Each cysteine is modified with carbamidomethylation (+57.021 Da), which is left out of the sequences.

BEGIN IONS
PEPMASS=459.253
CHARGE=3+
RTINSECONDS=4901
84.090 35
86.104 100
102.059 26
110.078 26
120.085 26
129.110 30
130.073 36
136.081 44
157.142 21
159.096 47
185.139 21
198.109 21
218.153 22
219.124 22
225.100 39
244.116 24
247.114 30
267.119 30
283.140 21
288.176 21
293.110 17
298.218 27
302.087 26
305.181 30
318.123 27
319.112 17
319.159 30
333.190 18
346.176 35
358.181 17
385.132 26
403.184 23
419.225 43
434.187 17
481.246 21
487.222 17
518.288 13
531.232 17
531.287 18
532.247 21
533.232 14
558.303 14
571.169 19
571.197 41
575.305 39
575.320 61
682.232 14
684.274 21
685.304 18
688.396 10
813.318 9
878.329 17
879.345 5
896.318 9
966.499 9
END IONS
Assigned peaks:
218.153,y2 +AK
305.181,y3 +S
419.225,y4 +N
518.288,y5 +V
575.320,y6 +G
688.396,y7 +L
247.114,b2 +M(+15.99)V
346.176,b3 +V
558.303,y6-NH3
219.124,a2
Plausible peptides:
1. M(+15.99)VVVGWLGVNSAK | 0.99
Modifications: oxidation on M1 | Chemical formula: C62H102N16O17S | Calculated mass: 1374.7330 Da | Matched intensity: 20% | Measured neutral mass: 1374.737 Da | Residues the ladder does not order: M1-V2, V4-W6, A12-K13

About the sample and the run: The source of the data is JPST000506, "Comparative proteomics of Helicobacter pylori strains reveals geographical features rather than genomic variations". The sample: organism: Helicobacter pylori. The digesting enzyme was trypsin.